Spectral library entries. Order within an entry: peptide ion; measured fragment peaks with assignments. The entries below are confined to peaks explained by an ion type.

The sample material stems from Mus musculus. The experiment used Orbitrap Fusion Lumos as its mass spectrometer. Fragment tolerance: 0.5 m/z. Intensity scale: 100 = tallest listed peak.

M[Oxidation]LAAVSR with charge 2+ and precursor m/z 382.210
157.1 18 y1-H2O
175.1 100 y1
233.1 67 a2
261.1 20 b2
262.1 44 y2
361.2 21 y3
432.3 36 y4
503.2 66 y5
504.3 17 y5 iso1
616.3 27 y6
Estimated confidence: 99%